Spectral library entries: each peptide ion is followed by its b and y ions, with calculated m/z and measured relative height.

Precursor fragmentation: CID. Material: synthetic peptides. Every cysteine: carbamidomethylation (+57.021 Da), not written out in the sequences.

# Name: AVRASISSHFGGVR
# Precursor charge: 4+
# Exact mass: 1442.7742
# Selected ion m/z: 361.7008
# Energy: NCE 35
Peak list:
Mz:423.714; relInt:100; annotation:y8²⁺
Mz:423.895; relInt:100; annotation:b13³⁺
Mz:425.230; relInt:63; annotation:y12³⁺
Mz:352.858; relInt:33; annotation:b10³⁺
Mz:458.253; relInt:27; annotation:y13³⁺
Mz:485.283; relInt:22; annotation:b5
Mz:480.257; relInt:18; annotation:y9²⁺
Mz:282.812; relInt:13; annotation:y8³⁺
Mz:343.203; relInt:12; annotation:b7²⁺
Mz:380.198; relInt:11; annotation:y7²⁺
Mz:243.145; relInt:7; annotation:b5²⁺
Mz:320.507; relInt:7; annotation:y9³⁺
Mz:336.682; relInt:6; annotation:y6²⁺
Mz:175.119; relInt:6; annotation:y1
Mz:299.687; relInt:6; annotation:b6²⁺
Mz:535.299; relInt:5; annotation:y5
Mz:388.230; relInt:5; annotation:y4
Mz:171.113; relInt:4; annotation:b2
Mz:455.249; relInt:4; annotation:b9²⁺
Mz:327.214; relInt:3; annotation:b3
Mz:268.153; relInt:3; annotation:y5²⁺
Mz:598.367; relInt:3; annotation:b6
Mz:349.517; relInt:3; annotation:y10³⁺
Mz:398.251; relInt:3; annotation:b4
Mz:331.209; relInt:2; annotation:y3
Mz:199.629; relInt:2; annotation:b4²⁺
Mz:303.835; relInt:1; annotation:b9³⁺
Mz:523.773; relInt:1; annotation:y10²⁺
Mz:224.791; relInt:1; annotation:y6³⁺
Mz:557.294; relInt:1; annotation:b11²⁺
Mz:559.291; relInt:1; annotation:y11²⁺
Mz:672.358; relInt:1; annotation:y6
Mz:373.196; relInt:1; annotation:y11³⁺
Mz:274.187; relInt:1; annotation:y2
Mz:164.111; relInt:1; annotation:b3²⁺
Mz:166.108; relInt:1; annotation:y3²⁺
Mz:772.431; relInt:1; annotation:b8
Mz:635.339; relInt:1; annotation:b13²⁺
Mz:685.399; relInt:1; annotation:b7
Mz:637.342; relInt:1; annotation:y12²⁺

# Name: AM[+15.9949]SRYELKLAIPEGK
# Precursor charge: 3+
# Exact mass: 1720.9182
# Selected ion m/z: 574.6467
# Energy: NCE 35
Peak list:
Mz:759.903; relInt:100; annotation:b13²⁺
Mz:727.435; relInt:82; annotation:y7
Mz:867.403; relInt:57; annotation:b7
Mz:754.319; relInt:54; annotation:b6
Mz:614.351; relInt:52; annotation:y6
Mz:554.795; relInt:43; annotation:b9²⁺
Mz:484.811; relInt:41; annotation:y9²⁺
Mz:430.230; relInt:40; annotation:y4
Mz:543.314; relInt:19; annotation:y5
Mz:204.134; relInt:18; annotation:y2
Mz:498.253; relInt:14; annotation:b8²⁺
Mz:646.855; relInt:14; annotation:b11²⁺
Mz:590.313; relInt:14; annotation:b10²⁺
Mz:752.430; relInt:11; annotation:y13²⁺
Mz:995.498; relInt:10; annotation:b8
Mz:428.269; relInt:9; annotation:y8²⁺
Mz:788.414; relInt:9; annotation:b14²⁺
Mz:855.530; relInt:4; annotation:y8
Mz:625.276; relInt:4; annotation:b5
Mz:695.382; relInt:2; annotation:b12²⁺
Mz:364.221; relInt:2; annotation:y7²⁺
Mz:434.205; relInt:2; annotation:b7²⁺
Mz:1292.703; relInt:2; annotation:b11
Mz:462.213; relInt:2; annotation:b4
Mz:549.332; relInt:2; annotation:y10²⁺
Mz:630.864; relInt:2; annotation:y11²⁺
Mz:313.142; relInt:1; annotation:b5²⁺
Mz:377.663; relInt:1; annotation:b6²⁺
Mz:1108.582; relInt:1; annotation:b9
Mz:333.177; relInt:1; annotation:y3
Mz:219.080; relInt:1; annotation:b2
Mz:1179.619; relInt:1; annotation:b10
Mz:272.160; relInt:1; annotation:y5²⁺
Mz:968.614; relInt:1; annotation:y9
Mz:708.914; relInt:1; annotation:y12²⁺
Mz:306.112; relInt:1; annotation:b3
Mz:1097.656; relInt:1; annotation:y10
Mz:307.679; relInt:1; annotation:y6²⁺
Mz:1260.720; relInt:1; annotation:y11

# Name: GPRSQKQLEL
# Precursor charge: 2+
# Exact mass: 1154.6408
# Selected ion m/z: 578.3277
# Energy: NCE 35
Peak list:
Mz:512.780; relInt:100; annotation:b9²⁺
Mz:448.259; relInt:48; annotation:b8²⁺
Mz:654.368; relInt:36; annotation:b6
Mz:782.427; relInt:26; annotation:b7
Mz:391.717; relInt:21; annotation:b7²⁺
Mz:526.273; relInt:20; annotation:b5
Mz:895.511; relInt:15; annotation:b8
Mz:374.229; relInt:10; annotation:y3
Mz:311.183; relInt:8; annotation:b3
Mz:327.688; relInt:8; annotation:b6²⁺
Mz:398.215; relInt:4; annotation:b4
Mz:630.382; relInt:4; annotation:y5
Mz:502.287; relInt:4; annotation:y4
Mz:261.145; relInt:2; annotation:y2
Mz:845.473; relInt:2; annotation:y7
Mz:501.291; relInt:1; annotation:y8²⁺
Mz:549.817; relInt:1; annotation:y9²⁺
Mz:423.240; relInt:1; annotation:y7²⁺
Mz:1024.553; relInt:1; annotation:b9
Mz:758.441; relInt:1; annotation:y6
Mz:1001.574; relInt:1; annotation:y8

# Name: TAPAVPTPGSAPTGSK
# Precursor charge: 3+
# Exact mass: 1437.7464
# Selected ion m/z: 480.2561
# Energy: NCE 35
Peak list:
Mz:633.838; relInt:100; annotation:y14²⁺
Mz:401.209; relInt:66; annotation:y9²⁺
Mz:638.351; relInt:22; annotation:b7
Mz:173.092; relInt:20; annotation:b2
Mz:440.250; relInt:16; annotation:b5
Mz:500.259; relInt:12; annotation:y11²⁺
Mz:489.267; relInt:9; annotation:y5
Mz:801.410; relInt:8; annotation:y9
Mz:392.214; relInt:7; annotation:y4
Mz:647.336; relInt:3; annotation:y7
Mz:560.304; relInt:3; annotation:y6
Mz:585.312; relInt:3; annotation:y13²⁺
Mz:704.357; relInt:2; annotation:y8
Mz:537.303; relInt:2; annotation:b6
Mz:451.733; relInt:1; annotation:y10²⁺
Mz:324.172; relInt:1; annotation:y7²⁺
Mz:549.793; relInt:1; annotation:y12²⁺
Mz:270.145; relInt:1; annotation:b3
Mz:341.182; relInt:1; annotation:b4
Mz:234.145; relInt:1; annotation:y2
Mz:146.087; relInt:1; annotation:y3²⁺
Mz:245.137; relInt:1; annotation:y5²⁺
Mz:999.511; relInt:1; annotation:y11
Mz:792.425; relInt:1; annotation:b9
Mz:280.656; relInt:1; annotation:y6²⁺
Mz:902.458; relInt:1; annotation:y10
Mz:879.457; relInt:1; annotation:b10
Mz:950.494; relInt:1; annotation:b11
Mz:147.113; relInt:1; annotation:y1
Mz:735.404; relInt:1; annotation:b8
Mz:1148.595; relInt:1; annotation:b13
Mz:291.166; relInt:1; annotation:y3

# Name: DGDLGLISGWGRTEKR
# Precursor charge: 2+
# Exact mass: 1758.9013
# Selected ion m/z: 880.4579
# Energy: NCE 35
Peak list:
Mz:736.920; relInt:100; annotation:y13²⁺
Mz:822.944; relInt:63; annotation:y15²⁺
Mz:1457.702; relInt:12; annotation:b14
Mz:1585.797; relInt:11; annotation:b15
Mz:303.214; relInt:8; annotation:y2
Mz:729.355; relInt:5; annotation:b14²⁺
Mz:794.434; relInt:5; annotation:y14²⁺
Mz:680.378; relInt:3; annotation:y12²⁺
Mz:1227.612; relInt:3; annotation:b12
Mz:746.427; relInt:2; annotation:y6
Mz:793.402; relInt:2; annotation:b15²⁺
Mz:571.272; relInt:2; annotation:b6
Mz:533.304; relInt:2; annotation:y4
Mz:1076.560; relInt:1; annotation:y9
Mz:828.410; relInt:1; annotation:b9
Mz:771.388; relInt:1; annotation:b8
Mz:989.528; relInt:1; annotation:y8
Mz:458.188; relInt:1; annotation:b5
Mz:684.356; relInt:1; annotation:b7
Mz:651.867; relInt:1; annotation:y11²⁺
Mz:1328.659; relInt:1; annotation:b13
Mz:495.267; relInt:1; annotation:y8²⁺
Mz:595.325; relInt:1; annotation:y10²⁺
Mz:1014.489; relInt:1; annotation:b10
Mz:932.506; relInt:1; annotation:y7
Mz:689.405; relInt:1; annotation:y5
Mz:1587.860; relInt:1; annotation:y14
Mz:1189.644; relInt:1; annotation:y10
Mz:432.257; relInt:1; annotation:y3
Mz:614.309; relInt:1; annotation:b12²⁺
Mz:538.783; relInt:1; annotation:y9²⁺
Mz:288.083; relInt:1; annotation:b3
Mz:1359.749; relInt:1; annotation:y12
Mz:1472.833; relInt:1; annotation:y13
Mz:1071.510; relInt:1; annotation:b11
Mz:401.167; relInt:1; annotation:b4
Mz:1302.728; relInt:1; annotation:y11

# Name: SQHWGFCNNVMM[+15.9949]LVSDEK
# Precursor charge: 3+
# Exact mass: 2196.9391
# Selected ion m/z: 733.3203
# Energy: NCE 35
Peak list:
Mz:968.443; relInt:100; annotation:y8
Mz:615.759; relInt:42; annotation:b10²⁺
Mz:478.214; relInt:37; annotation:y4
Mz:837.402; relInt:32; annotation:y7
Mz:690.367; relInt:25; annotation:y6
Mz:577.283; relInt:23; annotation:y5
Mz:904.389; relInt:20; annotation:b15²⁺
Mz:566.225; relInt:20; annotation:b9²⁺
Mz:961.903; relInt:20; annotation:b16²⁺
Mz:860.873; relInt:18; annotation:b14²⁺
Mz:811.339; relInt:17; annotation:b13²⁺
Mz:1067.511; relInt:16; annotation:y9
Mz:484.725; relInt:13; annotation:y8²⁺
Mz:276.155; relInt:12; annotation:y2
Mz:681.279; relInt:11; annotation:b11²⁺
Mz:903.357; relInt:10; annotation:b7
Mz:648.302; relInt:7; annotation:y11²⁺
Mz:1017.400; relInt:7; annotation:b8
Mz:391.182; relInt:7; annotation:y3
Mz:1230.511; relInt:7; annotation:b10
Mz:534.259; relInt:7; annotation:y9²⁺
Mz:923.402; relInt:7; annotation:y15²⁺
Mz:743.326; relInt:6; annotation:b6
Mz:754.797; relInt:5; annotation:b12²⁺
Mz:1131.443; relInt:5; annotation:b9
Mz:991.932; relInt:5; annotation:y16²⁺
Mz:539.236; relInt:5; annotation:b4
Mz:509.203; relInt:4; annotation:b8²⁺
Mz:596.258; relInt:4; annotation:b5
Mz:830.362; relInt:3; annotation:y14²⁺
Mz:1181.554; relInt:3; annotation:y10
Mz:353.157; relInt:2; annotation:b3
Mz:452.182; relInt:2; annotation:b7²⁺
Mz:372.167; relInt:2; annotation:b6²⁺
Mz:591.281; relInt:2; annotation:y10²⁺
Mz:1295.597; relInt:2; annotation:y11
Mz:801.852; relInt:2; annotation:y13²⁺
Mz:419.205; relInt:2; annotation:y7²⁺
Mz:270.122; relInt:2; annotation:b4²⁺
Mz:216.098; relInt:1; annotation:b2
Mz:1361.551; relInt:1; annotation:b11
Mz:1055.961; relInt:1; annotation:y17²⁺
Mz:289.145; relInt:1; annotation:y5²⁺
Mz:1602.696; relInt:1; annotation:y13
Mz:239.611; relInt:1; annotation:y4²⁺
Mz:1508.587; relInt:1; annotation:b12
Mz:1455.628; relInt:1; annotation:y12
Mz:1621.671; relInt:1; annotation:b13